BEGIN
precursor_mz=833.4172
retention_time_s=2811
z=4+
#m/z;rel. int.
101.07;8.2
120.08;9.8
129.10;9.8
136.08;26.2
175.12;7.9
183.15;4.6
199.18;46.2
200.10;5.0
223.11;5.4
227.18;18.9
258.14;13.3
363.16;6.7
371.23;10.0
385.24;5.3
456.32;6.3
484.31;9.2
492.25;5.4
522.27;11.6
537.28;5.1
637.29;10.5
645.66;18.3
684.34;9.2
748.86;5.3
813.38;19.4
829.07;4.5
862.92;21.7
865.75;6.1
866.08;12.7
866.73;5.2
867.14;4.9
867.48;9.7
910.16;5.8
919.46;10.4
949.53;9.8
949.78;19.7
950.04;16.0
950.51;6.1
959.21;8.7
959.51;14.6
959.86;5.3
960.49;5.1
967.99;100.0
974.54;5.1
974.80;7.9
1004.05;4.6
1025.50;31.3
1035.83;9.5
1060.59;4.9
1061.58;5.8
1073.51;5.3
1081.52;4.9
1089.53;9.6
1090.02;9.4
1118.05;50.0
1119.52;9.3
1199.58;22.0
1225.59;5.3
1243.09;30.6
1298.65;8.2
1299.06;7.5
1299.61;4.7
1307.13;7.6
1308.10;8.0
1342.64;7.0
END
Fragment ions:
175.12 → y(1)
522.27 → y(4)
637.29 → y(5)
684.34 → y(11)^2+
748.86 → y(12)^2+
813.38 → y(13)^2+
862.92 → y(14)^2+
919.46 → y(15)^2+
967.99 → y(16)^2+
645.66 → y(16)^3+
1025.50 → y(17)^2+
1089.53 → y(18)^2+
1118.05 → y(19)^2+
1199.58 → y(20)^2+
1243.09 → y(21)^2+
829.07 → y(21)^3+
1307.13 → y(22)^2+
1342.64 → y(23)^2+
949.78 → y(24)^3+
227.18 → b(2)
385.24 → b(4)
484.31 → b(5)
199.18 → a(2)
456.32 → a(5)
200.10 → int AQ
258.14 → int TGV
371.23 → int ITGV
101.07 → imm Q
120.08 → imm F
136.08 → imm Y
Leading candidate: LITGVYAQSYGQDPLVEEVRKMTDDFAER [99%]
Elemental formula: C146H228N38O49S
Calculated mass: 3329.6238 Da
Precursor mass error: +4.8 ppm
Intensity explained: 69%
Bonds covered: 19 of 28
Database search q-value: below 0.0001
From protein: methylmalonyl-CoA mutase (Amuc_1983, B2UNS8)
Organism: Akkermansia muciniphila

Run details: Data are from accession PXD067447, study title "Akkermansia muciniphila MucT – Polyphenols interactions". Sample origin: Akkermansia muciniphila ATCC BAA-835. Sample details: strain: MucT (ATCC BAA-835); material: cells; medium: basal medium; treatment: vehicle control; time: 21 h. Protease for the digest: trypsin. The instrument was Orbitrap Exploris 480, and the fragmentation method was HCD.